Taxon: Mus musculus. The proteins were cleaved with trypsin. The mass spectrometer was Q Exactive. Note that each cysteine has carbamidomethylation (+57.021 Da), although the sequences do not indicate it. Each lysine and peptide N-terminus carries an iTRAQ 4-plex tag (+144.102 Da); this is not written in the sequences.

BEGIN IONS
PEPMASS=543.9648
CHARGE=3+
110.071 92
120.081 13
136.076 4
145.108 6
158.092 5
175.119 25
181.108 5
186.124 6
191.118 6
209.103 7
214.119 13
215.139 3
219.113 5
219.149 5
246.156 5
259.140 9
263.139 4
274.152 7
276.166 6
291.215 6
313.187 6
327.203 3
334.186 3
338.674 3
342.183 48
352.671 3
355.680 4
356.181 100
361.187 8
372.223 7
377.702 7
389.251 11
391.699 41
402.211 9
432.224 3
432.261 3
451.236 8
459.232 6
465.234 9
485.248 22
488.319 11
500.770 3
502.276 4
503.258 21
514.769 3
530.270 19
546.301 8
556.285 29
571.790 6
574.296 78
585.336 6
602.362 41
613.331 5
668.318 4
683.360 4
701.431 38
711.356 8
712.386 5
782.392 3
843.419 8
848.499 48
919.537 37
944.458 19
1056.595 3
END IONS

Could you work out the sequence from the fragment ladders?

With m/z 543.9648 and charge 3+, the precursor has a neutral mass of 1628.873 Da.

Starting from water plus a proton (19.018), the y series reads from the C-terminus:
y1 175.119: +156.101 = R
y2 276.166: +101.047 = T
y3 389.251: +113.085 = L/I
y4 488.319: +99.068 = V
y5 602.362: +114.043 = N
y6 701.431: +99.069 = V
y7 848.499: +147.068 = F
y8 919.537: +71.038 = A
y9 1056.595: +137.058 = H
From the last y ion to the intact peptide (MH+): 573.28 = residues not identified by this step

The b series is read from the N-terminus and starts from a proton (1.007):
b1 274.152: +273.145 = E with the terminal +144.10
b2 402.211: +128.059 = Q
b3 503.258: +101.047 = T
b4 574.296: +71.038 = A
b5 711.356: +137.060 = H
b6 782.392: +71.036 = A

The matched sequence, EQTAHAFVNVLTR, has a theoretical mass of 1628.876 Da. These steps cannot tell L from I.

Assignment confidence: firm
Identified fragments:
110.071 → immonium H
120.081 → immonium F
145.108 → cleaved tag
158.092 → y1-NH3
175.119 → y1
181.108 → internal AH-CO
186.124 → y3-H2O++
191.118 → internal AF-CO
209.103 → internal AH
214.119 → internal VN
215.139 → internal LT
219.113 → internal AF
246.156 → a1
259.140 → y2-NH3
274.152 → b1
276.166 → y2
313.187 → internal VNV
327.203 → internal NVL
356.181 → b5++
361.187 → internal FVN
372.223 → y3-NH3
389.251 → y3
391.699 → b6++
402.211 → b2
432.224 → internal AFVN
465.234 → b7++
485.248 → b3-H2O
488.319 → y4
503.258 → b3
514.769 → b8++
546.301 → a4
556.285 → b4-H2O
571.790 → b9++
574.296 → b4
585.336 → y5-NH3
602.362 → y5
683.360 → a5
701.431 → y6
711.356 → b5
782.392 → b6
848.499 → y7
919.537 → y8
1056.595 → y9